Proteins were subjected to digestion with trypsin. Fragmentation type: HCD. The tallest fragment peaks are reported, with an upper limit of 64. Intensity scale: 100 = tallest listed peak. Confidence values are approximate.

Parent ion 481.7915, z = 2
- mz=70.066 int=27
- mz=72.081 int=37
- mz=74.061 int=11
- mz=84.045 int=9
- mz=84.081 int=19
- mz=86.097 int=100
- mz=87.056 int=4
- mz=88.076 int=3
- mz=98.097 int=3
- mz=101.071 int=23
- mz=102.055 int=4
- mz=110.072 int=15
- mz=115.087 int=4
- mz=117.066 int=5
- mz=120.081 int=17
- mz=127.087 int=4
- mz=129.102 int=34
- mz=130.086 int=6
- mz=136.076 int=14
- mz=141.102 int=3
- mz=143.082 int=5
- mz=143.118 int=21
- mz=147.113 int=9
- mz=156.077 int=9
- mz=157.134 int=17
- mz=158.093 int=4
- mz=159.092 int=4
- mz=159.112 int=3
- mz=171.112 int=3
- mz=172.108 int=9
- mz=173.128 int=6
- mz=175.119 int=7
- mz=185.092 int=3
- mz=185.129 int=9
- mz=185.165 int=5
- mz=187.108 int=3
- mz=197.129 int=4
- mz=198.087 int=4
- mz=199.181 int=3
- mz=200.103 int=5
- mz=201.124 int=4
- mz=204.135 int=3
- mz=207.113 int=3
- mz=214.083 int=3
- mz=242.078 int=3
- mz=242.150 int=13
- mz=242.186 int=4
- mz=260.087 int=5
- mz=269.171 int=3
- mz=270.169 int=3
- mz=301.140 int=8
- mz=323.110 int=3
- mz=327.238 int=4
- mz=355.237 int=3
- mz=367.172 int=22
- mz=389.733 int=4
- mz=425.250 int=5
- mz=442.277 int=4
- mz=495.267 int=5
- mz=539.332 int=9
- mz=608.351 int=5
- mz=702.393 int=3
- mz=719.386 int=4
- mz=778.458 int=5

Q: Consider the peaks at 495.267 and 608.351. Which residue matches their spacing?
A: For a gap of 113.084, the match is leucine or isoleucine (L/I), with residue mass 113.084.

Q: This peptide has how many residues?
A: 10 amino acid residues.

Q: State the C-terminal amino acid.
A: Histidine, i.e. H.

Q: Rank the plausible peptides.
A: LAGLLKPGGH
Confidence: very high

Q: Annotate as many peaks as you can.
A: {"156.077": "y1", "367.172": "y4", "495.267": "y5", "608.351": "y6", "778.458": "y8", "389.733": "y8++", "425.250": "y9++", "185.129": "b2", "242.150": "b3", "355.237": "b4", "157.134": "a2", "327.238": "a4", "70.066": "Imm-P", "84.081": "Imm-K-NH3", "86.097": "Imm-L/I", "110.072": "Imm-H"}

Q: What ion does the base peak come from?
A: Ion: Imm-L/I. m/z: 86.097. Corresponds to the immonium ion of leucine or isoleucine.

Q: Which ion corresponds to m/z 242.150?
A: m/z 242.150 is assigned as b3, that is, the first 3 residues (LAG), charge 1+.

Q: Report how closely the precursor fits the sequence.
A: Expected m/z 481.7927; deviation -2.5 ppm.

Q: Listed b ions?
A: b2, b3 and b4.